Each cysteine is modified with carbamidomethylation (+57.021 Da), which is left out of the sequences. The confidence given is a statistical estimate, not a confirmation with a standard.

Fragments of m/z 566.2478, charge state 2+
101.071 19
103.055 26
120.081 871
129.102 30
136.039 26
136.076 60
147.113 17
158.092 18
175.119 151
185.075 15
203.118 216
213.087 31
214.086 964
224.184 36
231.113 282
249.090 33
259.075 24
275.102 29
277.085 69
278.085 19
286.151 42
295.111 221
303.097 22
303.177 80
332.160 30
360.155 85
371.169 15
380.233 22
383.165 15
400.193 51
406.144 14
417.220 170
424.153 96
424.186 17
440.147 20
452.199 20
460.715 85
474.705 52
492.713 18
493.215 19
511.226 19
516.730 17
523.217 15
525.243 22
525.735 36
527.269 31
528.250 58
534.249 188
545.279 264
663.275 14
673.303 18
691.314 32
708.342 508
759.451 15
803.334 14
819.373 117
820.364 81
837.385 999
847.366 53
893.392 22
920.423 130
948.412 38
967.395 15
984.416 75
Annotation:
ion	m/z
y1	175.119
y2	303.177
y3	417.220
y4	545.279
y5	708.342
y6	837.385
y7	984.416
y7^2+	492.713
b2	295.111
b3	424.153
y1-17	158.092
y2-17	286.151
y3-17	400.193
y4-18	527.269
y4-17	528.250
y5-17	691.314
y6-18	819.373
y6-17	820.364
y7-64	920.423
y7-17	967.395
y7-64^2+	460.715
b2-64	231.113
b3-64	360.155
b3-18	406.144
b4-64	523.217
parent-64^2+	534.249
internal M(ox)E-28	249.090
internal M(ox)E-18	259.075
internal M(ox)E	277.085
internal QNQ	371.169
internal M(ox)EY	440.147
immonium Q	101.071
immonium F	120.081
immonium Y	136.076
y7^2+ 13C	493.215
Proposed peptide: FM(ox)EYQNQR, almost certain, 99%
Modifications: oxidation on M2
Calculated mass: 1130.4815 Da
Precursor error: -0.4 ppm
Matched intensity: 73%
Bond coverage: 7 of 7
Neutral mass: 1130.481 Da
Stretches of unproven order: none

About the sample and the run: The study asks how loss of mitochondrial tRNA and ribosomal protein genes has reshaped the mitochondrial translation machinery, by comparing proteomes of purified mitochondria, purified chloroplasts and total leaf tissue across flowering plants with different mitochondrial gene content. Two biological replicates were taken per species and sample type. This subset holds the Arabidopsis thaliana purified chloroplast replicates. The sample: organism: Arabidopsis thaliana; strain: Col-0; material: purified chloroplasts from rosette leaves; time: about 9 weeks after sowing; medium: potting mix, short day (10 h light); extract: PreOmics iST lysis, S-trap tryptic digest. Proteolysis: trypsin. The peptide ions were fragmented by HCD; the mass spectrometer was Q Exactive HF.